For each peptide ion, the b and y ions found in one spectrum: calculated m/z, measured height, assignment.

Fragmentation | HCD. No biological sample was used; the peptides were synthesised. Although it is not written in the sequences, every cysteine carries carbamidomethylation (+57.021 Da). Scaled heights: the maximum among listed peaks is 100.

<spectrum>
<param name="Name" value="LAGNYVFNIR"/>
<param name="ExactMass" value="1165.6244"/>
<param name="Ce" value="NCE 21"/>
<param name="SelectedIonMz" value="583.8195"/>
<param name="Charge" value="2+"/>
<mz_values>175.119 185.128 242.150 288.203 356.193 406.227 491.759 519.256 527.277 549.314 618.325 648.383 811.446 925.489 982.510 992.520 1053.548</mz_values>
<intensity_values>9 60 12 5 22 3 18 22 24 78 14 94 45 18 100 4 23</intensity_values>
<ion>"y1" "b2" "b3" "y2" "b4" "y6^2+" "y8^2+" "b5" "y9^2+" "y4" "b6" "y5" "y6" "y7" "y8" "b9" "y9"</ion>
</spectrum>

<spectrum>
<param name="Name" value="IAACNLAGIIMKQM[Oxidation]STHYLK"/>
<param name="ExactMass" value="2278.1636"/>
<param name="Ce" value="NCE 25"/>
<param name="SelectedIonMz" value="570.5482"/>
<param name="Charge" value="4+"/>
<mz_values>147.113 185.128 256.166 260.197 416.196 423.260 448.221 465.909 503.604 522.611 530.239 546.290 560.319 576.298 583.984 621.999 641.818 643.323 661.367 675.342 698.360 699.021 714.360 722.700 748.399 754.902 771.382 783.413 818.931 860.433 875.473 884.466 932.495 1010.494 1012.510 1023.493</mz_values>
<intensity_values>5 25 3 2 2 3 1 10 5 13 35 12 2 6 2 3 23 22 10 15 59 36 2 18 3 9 13 100 54 1 6 3 18 1 3 2</intensity_values>
<ion>"y1" "b2" "b3" "y2" "b4" "y3" "y7^2+" "y11^3+" "y12^3+" "y13^3+" "b5" "y14^3+" "y4" "y9^2+" "y15^3+" "y16^3+" "y10^2+" "b6" "y5" "y17^3+" "y11^2+" "y18^3+" "b7" "y19^3+" "y6" "y12^2+" "b8" "y13^2+" "y14^2+" "b16^2+" "y15^2+" "b9" "y16^2+" "b18^2+" "y17^2+" "y8"</ion>
</spectrum>

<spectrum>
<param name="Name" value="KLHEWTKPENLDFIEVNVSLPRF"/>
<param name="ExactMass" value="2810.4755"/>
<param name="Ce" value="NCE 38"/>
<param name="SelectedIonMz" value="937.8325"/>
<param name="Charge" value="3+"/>
<mz_values>166.086 242.186 379.245 419.240 508.288 532.324 619.356 632.328 688.870 694.367 718.425 795.415 832.468 923.510 931.536 1060.579 1173.663 1320.731 1435.758</mz_values>
<intensity_values>38 20 29 55 23 18 75 10 12 19 31 24 88 25 90 100 49 23 17</intensity_values>
<ion>"y1" "b2" "b3" "y3" "b4" "y4" "y5" "b10^2+" "b11^2+" "b5" "y6" "b6" "y7" "b7" "y8" "y9" "y10" "y11" "y12"</ion>
</spectrum>

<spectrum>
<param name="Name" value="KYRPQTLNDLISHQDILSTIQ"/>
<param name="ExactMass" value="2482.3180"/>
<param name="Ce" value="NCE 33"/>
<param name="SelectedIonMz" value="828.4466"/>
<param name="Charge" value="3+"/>
<mz_values>147.076 260.160 292.166 361.208 444.259 448.267 501.280 558.793 615.336 671.878 673.378 715.394 774.426 783.923 847.952 887.510 905.466 905.981 962.008 1001.553 1018.537 1018.550 1062.066 1112.590 1116.580 1169.132 1229.664 1342.748</mz_values>
<intensity_values>100 26 1 1 2 4 1 6 5 2 1 1 2 8 10 2 52 40 40 1 26 26 6 8 5 3 3 4</intensity_values>
<ion>"y1" "y2" "b2" "y3" "b7^2+" "b3" "b8^2+" "b9^2+" "b10^2+" "b11^2+" "b5" "b12^2+" "b6" "b13^2+" "b14^2+" "b7" "b15^2+" "y16^2+" "b16^2+" "b8" "y18^2+" "b17^2+" "b18^2+" "b19^2+" "b9" "b20^2+" "b10" "b11"</ion>
</spectrum>

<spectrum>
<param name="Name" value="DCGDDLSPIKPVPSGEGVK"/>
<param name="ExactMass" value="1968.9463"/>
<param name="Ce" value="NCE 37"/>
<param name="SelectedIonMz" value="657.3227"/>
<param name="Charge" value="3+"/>
<mz_values>147.113 246.181 276.065 303.203 333.086 337.179 432.245 435.240 448.113 489.267 499.287 563.140 576.299 604.356 647.872 673.352 704.414 761.927 763.256 772.420 847.952 869.473 997.568 1110.652 1198.541 1207.704 1294.737</mz_values>
<intensity_values>15 4 19 13 5 5 3 1 6 7 8 3 8 9 6 100 2 3 2 7 9 75 16 4 1 14 3</intensity_values>
<ion>"y1" "y2" "b2" "y3" "b3" "y7^2+" "y4" "y9^2+" "b4" "y5" "y10^2+" "b5" "y6" "y12^2+" "y13^2+" "y7" "y14^2+" "y15^2+" "b7" "y8" "y17^2+" "y9" "y10" "y11" "b11" "y12" "y13"</ion>
</spectrum>

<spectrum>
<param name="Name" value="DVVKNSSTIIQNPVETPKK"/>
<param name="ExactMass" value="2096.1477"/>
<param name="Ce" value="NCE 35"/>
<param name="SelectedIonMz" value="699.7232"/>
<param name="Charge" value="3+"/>
<mz_values>147.113 215.103 275.208 314.171 372.261 399.740 416.214 442.266 456.761 472.756 473.308 520.790 529.298 556.309 577.332 593.327 602.351 643.341 650.349 701.419 798.472 828.452 831.421 892.499 912.515 944.505 1040.573 1057.589 1153.658 1185.647 1299.690</mz_values>
<intensity_values>26 35 11 10 77 35 2 4 4 5 36 3 3 10 3 2 27 9 4 14 100 2 36 4 43 32 24 7 9 2 2</intensity_values>
<ion>"y1" "b2" "y2" "b3" "y3" "y7^2+" "b8^2+" "b4" "y8^2+" "b9^2+" "y4" "y9^2+" "b10^2+" "b5" "y10^2+" "b11^2+" "y5" "b6" "b12^2+" "y6" "y7" "y15^2+" "b8" "y16^2+" "y8" "b9" "y9" "b10" "y10" "b11" "b12"</ion>
</spectrum>

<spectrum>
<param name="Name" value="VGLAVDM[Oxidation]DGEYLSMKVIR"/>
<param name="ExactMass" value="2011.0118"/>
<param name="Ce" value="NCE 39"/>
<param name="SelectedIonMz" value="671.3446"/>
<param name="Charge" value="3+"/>
<mz_values>157.097 175.119 270.181 288.203 341.218 387.271 515.366 598.329 646.407 733.439 786.873 846.523 1009.586 1138.629 1195.650 1310.677</mz_values>
<intensity_values>23 100 35 26 12 28 21 13 20 66 12 49 58 14 29 25</intensity_values>
<ion>"b2" "y1" "b3" "y2" "b4" "y3" "y4" "y10^2+" "y5" "y6" "y13^2+" "y7" "y8" "y9" "y10" "y11"</ion>
</spectrum>

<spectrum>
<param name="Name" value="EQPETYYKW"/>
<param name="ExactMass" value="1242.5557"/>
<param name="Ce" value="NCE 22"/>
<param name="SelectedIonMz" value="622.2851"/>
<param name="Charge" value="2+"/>
<mz_values>205.097 258.108 333.192 493.735 496.255 557.764 585.251 659.319 748.315 760.366 889.409 911.378 986.462 1039.473</mz_values>
<intensity_values>10 40 10 96 8 1 1 9 1 11 4 3 100 1</intensity_values>
<ion>"y1" "b2" "y2" "y7^2+" "y3" "y8^2+" "b5" "y4" "b6" "y5" "y6" "b7" "y7" "b8"</ion>
</spectrum>